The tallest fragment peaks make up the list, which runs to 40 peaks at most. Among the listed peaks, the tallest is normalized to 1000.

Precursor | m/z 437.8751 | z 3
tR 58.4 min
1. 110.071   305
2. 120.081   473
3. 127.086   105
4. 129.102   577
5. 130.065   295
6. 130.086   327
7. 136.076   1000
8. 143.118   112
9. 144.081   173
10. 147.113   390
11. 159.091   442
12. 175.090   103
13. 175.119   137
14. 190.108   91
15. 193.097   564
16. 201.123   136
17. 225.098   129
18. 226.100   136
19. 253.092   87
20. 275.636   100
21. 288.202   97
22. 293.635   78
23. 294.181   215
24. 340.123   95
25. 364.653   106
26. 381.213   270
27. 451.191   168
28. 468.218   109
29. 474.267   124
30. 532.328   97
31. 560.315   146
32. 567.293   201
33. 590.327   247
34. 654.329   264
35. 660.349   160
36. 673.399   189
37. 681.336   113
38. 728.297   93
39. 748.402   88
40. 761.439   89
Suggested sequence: KSHDYNWSFK
Estimated confidence: 0.99
PTMs: none
Chemical formula: C61H82N16O17
Error: -0.7 ppm
Explained intensity: 62%
Source protein: Serine palmitoyltransferase 2 (Sptlc2, P97363)
Residues: 150-159
Taxon: Mus musculus
Residues the ladder does not order: K1-D4
Peak identities:
- y1+, 147.113
- y2+, 294.181
- y3+, 381.213
- y4+, 567.293
- y5+, 681.336
- b4+, 468.218
- y1-H2O+, 129.102
- y1-NH3+, 130.086
- y4-NH3++, 275.636
- b4-NH3+, 451.191
- b4-NH3++, 226.100
- b6-NH3+, 728.297
- b6-NH3++, 364.653
- internal SH, 225.098
- internal HD, 253.092
- internal SHD, 340.123
- immonium H, 110.071
- immonium F, 120.081
- immonium Y, 136.076
- immonium W, 159.091

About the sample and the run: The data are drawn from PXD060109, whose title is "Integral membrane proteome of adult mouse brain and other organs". Sample from Mus musculus. Conditions of this sample: genotype: wild type; material: intestine; extract: integral membrane fraction (carbonate-extracted); time: adult. Enzymatic digestion was performed using trypsin.